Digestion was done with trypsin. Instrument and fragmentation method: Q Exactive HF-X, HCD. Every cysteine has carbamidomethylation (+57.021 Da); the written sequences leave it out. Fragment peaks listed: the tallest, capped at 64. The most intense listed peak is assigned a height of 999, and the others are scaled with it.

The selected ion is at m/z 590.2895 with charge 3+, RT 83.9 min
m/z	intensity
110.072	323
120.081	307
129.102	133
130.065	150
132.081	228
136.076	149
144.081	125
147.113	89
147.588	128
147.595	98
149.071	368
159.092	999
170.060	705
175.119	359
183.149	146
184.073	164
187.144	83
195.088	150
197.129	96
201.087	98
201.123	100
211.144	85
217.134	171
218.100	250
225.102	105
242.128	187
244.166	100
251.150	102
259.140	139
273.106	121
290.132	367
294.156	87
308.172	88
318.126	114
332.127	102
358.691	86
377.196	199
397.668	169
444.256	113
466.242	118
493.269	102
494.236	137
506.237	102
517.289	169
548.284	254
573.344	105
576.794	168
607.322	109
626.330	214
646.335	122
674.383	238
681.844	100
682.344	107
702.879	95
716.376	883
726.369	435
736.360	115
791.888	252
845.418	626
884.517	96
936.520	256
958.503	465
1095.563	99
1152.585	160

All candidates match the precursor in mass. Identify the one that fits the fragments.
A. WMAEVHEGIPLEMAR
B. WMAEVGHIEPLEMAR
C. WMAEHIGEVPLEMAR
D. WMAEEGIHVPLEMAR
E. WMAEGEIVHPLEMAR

WMAEVGHIEPLEMAR (B). Per candidate, the matched b and y ions number 11 for A, 15 for B, 9 for C, 9 for D and 9 for E.

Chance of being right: 0.99
Peaks accounted for: 175.119 = y1 | 377.196 = y3 | 506.237 = y4 | 716.376 = y6 | 358.691 = y6 2+ | 845.418 = y7 | 958.503 = y8 | 1095.563 = y9 | 548.284 = y9 2+ | 1152.585 = y10 | 576.794 = y10 2+ | 626.330 = y11 2+ | 726.369 = y13 2+ | 791.888 = y14 2+ | 318.126 = b2 | 681.844 = y12-H2O 2+ | 290.132 = a2 | 183.149 = int. PL-CO | 195.088 = int. GH | 201.087 = int. AE | 211.144 = int. PL | 251.150 = int. HI | 294.156 = int. VGH | 308.172 = int. GHI | 332.127 = int. MAE | 110.072 = immonium H | 159.092 = immonium W | 682.344 = y12-H2O 2+ isotope